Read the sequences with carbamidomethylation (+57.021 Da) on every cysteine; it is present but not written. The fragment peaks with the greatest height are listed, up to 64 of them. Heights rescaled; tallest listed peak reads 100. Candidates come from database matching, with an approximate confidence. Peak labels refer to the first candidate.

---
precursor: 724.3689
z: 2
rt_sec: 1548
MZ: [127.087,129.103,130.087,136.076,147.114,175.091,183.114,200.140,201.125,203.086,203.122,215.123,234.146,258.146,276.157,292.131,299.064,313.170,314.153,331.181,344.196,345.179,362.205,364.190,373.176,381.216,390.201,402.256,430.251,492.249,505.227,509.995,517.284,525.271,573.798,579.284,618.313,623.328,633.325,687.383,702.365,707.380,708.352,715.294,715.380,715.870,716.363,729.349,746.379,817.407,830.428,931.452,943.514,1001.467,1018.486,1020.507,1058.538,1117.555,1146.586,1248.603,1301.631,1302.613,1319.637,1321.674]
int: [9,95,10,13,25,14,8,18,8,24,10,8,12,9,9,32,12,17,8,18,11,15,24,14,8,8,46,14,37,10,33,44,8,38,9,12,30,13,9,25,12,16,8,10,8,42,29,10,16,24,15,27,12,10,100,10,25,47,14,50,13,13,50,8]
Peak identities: 1018.486 -> y_9 | 129.103 -> y_1-H2O | 1319.637 -> y_12 | 1248.603 -> y_11 | 1117.555 -> y_10 | 390.201 -> y_3 | 430.251 -> b_4 | 505.227 -> y_4 | 618.313 -> y_5 | 931.452 -> y_8 | 1058.538 -> b_10 | 147.114 -> y_1 | 817.407 -> y_7 | 203.086 -> internal AM | 200.140 -> b_2 | 331.181 -> b_3 | 313.170 -> b_3-H2O | 746.379 -> y_6 | 830.428 -> b_8 | 402.256 -> a_4 | 175.091 -> internal AM-CO | 1301.631 -> b_12 | 1302.613 -> y_12-NH3 | 702.365 -> b_7 | 943.514 -> b_9 | 1001.467 -> y_9-NH3 | 729.349 -> y_6-NH3 | 130.087 -> y_1-NH3 | 276.157 -> y_2 | 258.146 -> y_2-H2O | 373.176 -> y_3-NH3 | 314.153 -> b_3-NH3 | 183.114 -> b_2-NH3 | 517.284 -> b_5
Match: KAMVSNAQLDNEK (99%)
Modified residues: none
Formula: C59H102N18O22S
Error: +6.6 ppm
Bond coverage: 12 of 12
Residues whose order the peaks leave open: none

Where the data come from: Organism: Homo sapiens. Enzymatic digestion was performed using trypsin. Fragmentation = HCD.